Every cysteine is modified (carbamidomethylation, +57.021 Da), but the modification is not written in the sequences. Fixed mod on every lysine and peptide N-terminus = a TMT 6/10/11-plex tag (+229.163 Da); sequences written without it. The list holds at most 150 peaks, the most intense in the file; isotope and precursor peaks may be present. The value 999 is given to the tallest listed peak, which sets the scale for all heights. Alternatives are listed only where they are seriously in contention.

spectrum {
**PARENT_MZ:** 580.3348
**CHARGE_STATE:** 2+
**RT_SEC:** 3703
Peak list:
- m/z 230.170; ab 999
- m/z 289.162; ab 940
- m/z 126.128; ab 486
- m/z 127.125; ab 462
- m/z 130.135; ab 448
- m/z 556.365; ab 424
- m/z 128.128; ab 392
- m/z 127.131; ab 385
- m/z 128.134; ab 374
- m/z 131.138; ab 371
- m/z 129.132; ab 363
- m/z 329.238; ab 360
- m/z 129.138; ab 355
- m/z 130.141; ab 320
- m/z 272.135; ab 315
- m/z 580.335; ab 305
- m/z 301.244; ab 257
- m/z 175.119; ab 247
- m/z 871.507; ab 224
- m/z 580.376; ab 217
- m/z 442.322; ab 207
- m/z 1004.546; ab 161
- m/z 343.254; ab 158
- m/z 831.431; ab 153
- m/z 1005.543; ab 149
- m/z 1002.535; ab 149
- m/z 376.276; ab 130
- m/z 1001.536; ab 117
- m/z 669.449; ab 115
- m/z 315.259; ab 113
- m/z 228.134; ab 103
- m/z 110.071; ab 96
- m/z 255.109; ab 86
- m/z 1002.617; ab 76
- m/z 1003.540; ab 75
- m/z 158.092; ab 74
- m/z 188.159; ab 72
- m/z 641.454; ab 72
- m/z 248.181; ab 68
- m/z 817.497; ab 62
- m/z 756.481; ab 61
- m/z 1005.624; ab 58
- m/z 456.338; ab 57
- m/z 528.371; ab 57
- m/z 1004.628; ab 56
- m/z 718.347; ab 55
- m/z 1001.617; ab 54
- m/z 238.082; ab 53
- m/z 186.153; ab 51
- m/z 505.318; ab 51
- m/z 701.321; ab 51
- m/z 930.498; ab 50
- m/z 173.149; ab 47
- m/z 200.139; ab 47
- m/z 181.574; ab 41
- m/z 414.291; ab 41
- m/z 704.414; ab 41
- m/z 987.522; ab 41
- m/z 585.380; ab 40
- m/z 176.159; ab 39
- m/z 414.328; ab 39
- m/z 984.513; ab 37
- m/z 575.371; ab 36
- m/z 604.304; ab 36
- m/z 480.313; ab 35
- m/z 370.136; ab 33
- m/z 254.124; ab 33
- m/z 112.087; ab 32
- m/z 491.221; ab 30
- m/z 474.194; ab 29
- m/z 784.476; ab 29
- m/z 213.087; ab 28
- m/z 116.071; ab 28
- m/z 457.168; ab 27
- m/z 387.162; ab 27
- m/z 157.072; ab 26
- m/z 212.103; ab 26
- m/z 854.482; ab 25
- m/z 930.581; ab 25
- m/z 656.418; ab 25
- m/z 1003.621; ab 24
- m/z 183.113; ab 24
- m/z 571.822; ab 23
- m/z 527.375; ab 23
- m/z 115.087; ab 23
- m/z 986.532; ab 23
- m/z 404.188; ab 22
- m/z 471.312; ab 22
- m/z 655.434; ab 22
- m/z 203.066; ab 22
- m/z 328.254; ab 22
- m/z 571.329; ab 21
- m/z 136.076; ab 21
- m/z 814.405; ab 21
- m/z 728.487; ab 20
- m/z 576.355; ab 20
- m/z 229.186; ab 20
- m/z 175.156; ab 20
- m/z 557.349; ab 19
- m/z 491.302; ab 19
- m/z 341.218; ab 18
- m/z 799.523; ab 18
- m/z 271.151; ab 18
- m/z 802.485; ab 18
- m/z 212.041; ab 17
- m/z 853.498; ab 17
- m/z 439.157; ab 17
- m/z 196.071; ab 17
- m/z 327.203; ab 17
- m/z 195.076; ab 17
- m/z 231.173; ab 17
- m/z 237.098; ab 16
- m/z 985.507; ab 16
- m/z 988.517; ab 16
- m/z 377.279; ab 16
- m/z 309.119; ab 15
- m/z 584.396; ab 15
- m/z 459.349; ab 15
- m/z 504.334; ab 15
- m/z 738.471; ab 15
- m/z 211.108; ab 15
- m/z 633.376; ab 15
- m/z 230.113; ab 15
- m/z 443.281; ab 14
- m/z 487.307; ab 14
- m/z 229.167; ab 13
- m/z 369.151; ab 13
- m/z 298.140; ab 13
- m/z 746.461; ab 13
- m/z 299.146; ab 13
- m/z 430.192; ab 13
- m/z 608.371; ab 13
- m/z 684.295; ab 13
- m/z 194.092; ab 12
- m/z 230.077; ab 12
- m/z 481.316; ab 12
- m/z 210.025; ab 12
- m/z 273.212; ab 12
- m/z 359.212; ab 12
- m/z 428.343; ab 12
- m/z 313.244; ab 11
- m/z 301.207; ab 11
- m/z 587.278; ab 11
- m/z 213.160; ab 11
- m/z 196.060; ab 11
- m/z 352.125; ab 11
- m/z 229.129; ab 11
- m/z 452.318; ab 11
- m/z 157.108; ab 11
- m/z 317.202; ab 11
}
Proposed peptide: VLNLSDNR (confidence 0.75) / VINLSDNR (confidence 0.25)
I/L variants: identical fragment masses.
Neutral mass: 1158.655 Da
Fragment annotation (first sequence): 175.119: y1 +R; 289.162: y2 +N; 404.188: y3 +D; 491.221: y4 +S; 604.304: y5 +L; 718.347: y6 +N; 831.431: y7 +L; 329.238: b1 +V; 442.322: b2 +L; 556.365: b3 +N; 669.449: b4 +L; 756.481: b5 +S; 871.507: b6 +D; 157.108: y1-H2O; 158.092: y1-NH3; 271.151: y2-H2O; 272.135: y2-NH3; 387.162: y3-NH3; 474.194: y4-NH3; 587.278: y5-NH3; 701.321: y6-NH3; 814.405: y7-NH3; 738.471: b5-H2O; 853.498: b6-H2O; 854.482: b6-NH3; 301.244: a1; 414.328: a2; 528.371: a3; 641.454: a4; 728.487: a5; 571.329: parent-H2O++; 571.822: parent-NH3++; 580.335: parent++; 200.139: int. LN-CO; 203.066: int. SD; 228.134: int. LN; 230.077: int. DN; 341.218: int. LNL; 430.192: int. NLSD; 112.087: Imm-R-NH3; 230.170: whole tag; 126.128: reporter ion; 127.125: reporter ion; 127.131: reporter ion; 128.128: reporter ion; 128.134: reporter ion; 129.132: reporter ion; 129.138: reporter ion; 130.135: reporter ion; 130.141: reporter ion; 131.138: reporter ion; 231.173: whole tag 13C

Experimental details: Derived from Mus musculus. The sample: strain: C57BL/6J background; material: hippocampus; time: postnatal day 20; extract: total proteome (phospho-enrichment flow-through), high-pH reversed-phase fraction; tmt mix: 5 control and 5 Ndr1/2 double knockout hippocampi; fraction: high-pH fraction 4. Proteins were digested with trypsin. The instrument in this experiment was Orbitrap Eclipse; ions were fragmented by HCD.